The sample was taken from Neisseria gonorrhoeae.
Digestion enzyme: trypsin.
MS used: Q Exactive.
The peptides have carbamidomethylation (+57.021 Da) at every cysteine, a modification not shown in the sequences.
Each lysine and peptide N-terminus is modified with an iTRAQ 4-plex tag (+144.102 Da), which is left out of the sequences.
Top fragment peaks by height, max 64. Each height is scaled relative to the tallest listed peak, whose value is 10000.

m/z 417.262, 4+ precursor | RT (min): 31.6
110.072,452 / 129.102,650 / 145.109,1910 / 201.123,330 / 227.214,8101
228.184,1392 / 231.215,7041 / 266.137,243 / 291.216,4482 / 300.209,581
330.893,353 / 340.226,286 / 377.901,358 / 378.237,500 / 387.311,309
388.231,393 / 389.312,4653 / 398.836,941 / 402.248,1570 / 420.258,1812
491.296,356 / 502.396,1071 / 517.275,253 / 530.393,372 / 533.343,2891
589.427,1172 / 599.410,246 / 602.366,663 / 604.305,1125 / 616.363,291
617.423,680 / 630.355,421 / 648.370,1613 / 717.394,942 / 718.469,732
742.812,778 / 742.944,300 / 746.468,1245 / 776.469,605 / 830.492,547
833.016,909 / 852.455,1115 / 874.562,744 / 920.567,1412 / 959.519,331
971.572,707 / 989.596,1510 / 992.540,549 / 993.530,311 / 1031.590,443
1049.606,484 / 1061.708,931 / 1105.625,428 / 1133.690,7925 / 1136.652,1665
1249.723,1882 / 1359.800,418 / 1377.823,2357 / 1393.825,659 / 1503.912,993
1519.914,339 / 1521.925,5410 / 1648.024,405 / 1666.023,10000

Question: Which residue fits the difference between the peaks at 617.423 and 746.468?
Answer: Gap: 129.045 | Match: glutamate (E) | Residue mass: 129.043

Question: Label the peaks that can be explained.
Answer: 291.216 (y(1)); 420.258 (y(2)); 533.343 (y(3)); 648.370 (y(4)); 920.567 (y(5)); 1049.606 (y(6)); 1136.652 (y(7)); 1249.723 (y(8)); 530.393 (b(2)); 617.423 (b(3)); 746.468 (b(4)); 340.226 (b(5)+++); 1133.690 (b(6)); 402.248 (y(2)-H2O); 630.355 (y(4)-H2O); 1031.590 (y(6)-H2O); 616.363 (y(8)-H2O++); 599.410 (b(3)-H2O); 300.209 (b(3)-H2O++); 389.312 (a(1)); 502.396 (a(2)); 589.427 (a(3)); 718.469 (a(4)); 1666.023 (p); 517.275 (internal-EKD); 602.366 (internal-LSEK); 604.305 (internal-SEKD); 145.109 (tag ion)

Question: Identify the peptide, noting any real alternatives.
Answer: KLSEKDLEK [secure]

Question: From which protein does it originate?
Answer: Major ferric iron-binding protein (fbp, P17259), residues 133 to 141 (other genes whose proteins hold it: 2).

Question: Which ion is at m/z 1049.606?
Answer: The annotation at m/z 1049.606 is y(6), which stands for the last 6 residues (EKDLEK), charge 1+.